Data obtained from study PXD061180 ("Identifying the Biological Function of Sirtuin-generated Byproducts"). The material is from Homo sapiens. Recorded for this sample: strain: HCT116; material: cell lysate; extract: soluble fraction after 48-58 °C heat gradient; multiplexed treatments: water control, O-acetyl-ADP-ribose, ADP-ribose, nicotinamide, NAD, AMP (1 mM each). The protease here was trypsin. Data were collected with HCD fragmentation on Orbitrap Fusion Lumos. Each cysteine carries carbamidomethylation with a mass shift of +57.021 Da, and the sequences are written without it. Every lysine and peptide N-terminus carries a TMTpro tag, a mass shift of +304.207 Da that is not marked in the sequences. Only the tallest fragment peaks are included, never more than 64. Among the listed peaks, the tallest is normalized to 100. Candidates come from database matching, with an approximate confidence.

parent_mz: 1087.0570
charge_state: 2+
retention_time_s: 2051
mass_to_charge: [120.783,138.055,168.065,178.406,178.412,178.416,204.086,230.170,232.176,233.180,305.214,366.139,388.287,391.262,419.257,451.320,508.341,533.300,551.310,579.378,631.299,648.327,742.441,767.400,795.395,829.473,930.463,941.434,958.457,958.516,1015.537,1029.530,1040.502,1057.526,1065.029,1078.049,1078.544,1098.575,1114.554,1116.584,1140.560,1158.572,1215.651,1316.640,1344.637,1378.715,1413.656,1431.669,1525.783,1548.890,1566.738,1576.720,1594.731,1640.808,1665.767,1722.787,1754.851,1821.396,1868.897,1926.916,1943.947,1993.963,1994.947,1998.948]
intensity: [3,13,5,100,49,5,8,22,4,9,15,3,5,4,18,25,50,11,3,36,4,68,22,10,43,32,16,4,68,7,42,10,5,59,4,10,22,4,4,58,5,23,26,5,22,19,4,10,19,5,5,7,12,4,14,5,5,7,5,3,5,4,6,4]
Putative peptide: NNDFYVTGESYAGK
How sure: 0.99
Also possible: -
PTMs: only the fixed ones; Calculated mass: 2172.0984 Da; Precursor mass error: +0.5 ppm; Backbone bonds with an ion: 13 of 13; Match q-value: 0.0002; From protein: Probable serine carboxypeptidase CPVL (CPVL, Q9H3G5); Protein positions: 195-208; Protein's organism: Homo sapiens; Precursor neutral mass: 2172.099 Da
Annotated peaks:
305.21 tag ion
391.26 a_1
419.26 b_1
451.32 y_1
508.34 y_2
533.30 b_2
579.38 y_3
631.30 b_3-NH3
648.33 b_3
742.44 y_4
767.40 a_4
795.40 b_4
829.47 y_5
930.46 a_5
941.43 b_5-NH3
958.46 b_5
958.52 y_6
1015.54 y_7
1029.53 a_6
1040.50 b_6-NH3
1057.53 b_6
1078.05 parent-H2O++
1078.54 parent-NH3++
1098.58 y_8-H2O
1116.58 y_8
1140.56 b_7-H2O
1158.57 b_7
1215.65 y_9
1316.64 a_9
1344.64 b_9
1378.72 y_10
1413.66 b_10-H2O
1431.67 b_10
1525.78 y_11
1566.74 a_11
1576.72 b_11-H2O
1594.73 b_11
1640.81 y_12
1665.77 b_12
1722.79 b_13
1754.85 y_13